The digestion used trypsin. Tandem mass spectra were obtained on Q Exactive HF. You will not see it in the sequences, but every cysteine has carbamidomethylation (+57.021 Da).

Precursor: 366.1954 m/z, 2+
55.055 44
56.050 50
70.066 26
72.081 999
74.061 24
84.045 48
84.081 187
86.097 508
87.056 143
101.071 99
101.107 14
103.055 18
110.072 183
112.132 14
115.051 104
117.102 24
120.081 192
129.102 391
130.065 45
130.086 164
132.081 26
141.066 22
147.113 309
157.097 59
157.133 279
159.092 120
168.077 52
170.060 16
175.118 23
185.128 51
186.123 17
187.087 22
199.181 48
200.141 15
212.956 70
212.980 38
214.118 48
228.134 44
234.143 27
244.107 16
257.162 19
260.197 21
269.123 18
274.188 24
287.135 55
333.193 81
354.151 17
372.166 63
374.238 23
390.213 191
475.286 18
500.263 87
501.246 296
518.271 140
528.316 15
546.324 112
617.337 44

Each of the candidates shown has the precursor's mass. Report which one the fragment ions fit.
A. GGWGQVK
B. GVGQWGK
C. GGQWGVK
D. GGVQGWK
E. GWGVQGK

Selected: D, GGVQGWK.

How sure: 0.99
Fragment assignments:
72.081 imm V
129.102 y1-H2O
147.113 y1
501.246 y4-NH3
390.213 y3
84.081 imm K-NH3
130.086 y1-NH3
87.056 a2
518.271 y4
159.092 imm W
115.051 b2
101.071 imm Q
500.263 y4-H2O
333.193 y2
372.166 int(QGW)
157.097 int(GV)
214.118 b3
84.045 imm Q-NH3
228.134 int(VQ)
617.337 y5
186.123 a3
244.107 int(GW)
200.141 int(VQ-CO)
101.107 imm K